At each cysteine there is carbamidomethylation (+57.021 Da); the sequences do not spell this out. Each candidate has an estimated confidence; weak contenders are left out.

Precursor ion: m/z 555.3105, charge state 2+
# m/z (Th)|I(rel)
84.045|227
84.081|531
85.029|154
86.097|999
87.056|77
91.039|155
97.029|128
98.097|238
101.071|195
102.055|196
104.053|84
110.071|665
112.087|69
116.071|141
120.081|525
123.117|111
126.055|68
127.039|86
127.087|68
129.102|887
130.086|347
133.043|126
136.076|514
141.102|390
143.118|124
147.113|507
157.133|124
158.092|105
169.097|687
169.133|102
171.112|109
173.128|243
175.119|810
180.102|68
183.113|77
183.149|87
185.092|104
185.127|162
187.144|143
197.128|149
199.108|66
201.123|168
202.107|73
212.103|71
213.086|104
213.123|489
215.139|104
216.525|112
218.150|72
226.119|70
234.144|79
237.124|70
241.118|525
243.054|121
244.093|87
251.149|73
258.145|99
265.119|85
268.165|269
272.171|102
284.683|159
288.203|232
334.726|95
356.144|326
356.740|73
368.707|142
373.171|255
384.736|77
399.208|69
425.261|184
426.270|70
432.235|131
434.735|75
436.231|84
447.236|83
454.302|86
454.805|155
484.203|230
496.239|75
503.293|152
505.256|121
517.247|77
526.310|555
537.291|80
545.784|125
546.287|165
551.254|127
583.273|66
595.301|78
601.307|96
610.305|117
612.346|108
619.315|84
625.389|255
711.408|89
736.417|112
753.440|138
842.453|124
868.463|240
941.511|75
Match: [Delta:H(2)C(2)]-AAVMVHQLSK (prob. 60%)
Precursor neutral mass: 1108.606 Da
Assignments: 86.097 (L/I immonium), 129.102 (y(1)-H2O), 169.097 (b(2)), 110.071 (H immonium), 84.081 (K-NH3 immonium), 147.113 (y(1)), 141.102 (a(2)), 130.086 (y(1)-NH3), 268.165 (b(3)), 84.045 (Q-NH3 immonium), 101.071 (Q immonium), 842.453 (y(7)), 612.346 (y(5)), 711.408 (y(6)), 104.053 (M immonium), 234.144 (y(2)), 399.208 (b(4))

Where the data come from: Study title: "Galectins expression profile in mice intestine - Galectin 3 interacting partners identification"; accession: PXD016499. This one is from Mus musculus. Sample details: strain: C57BL/6; material: jejunum enterocytes. The peptides result from digestion with trypsin. Precursor fragmentation: HCD.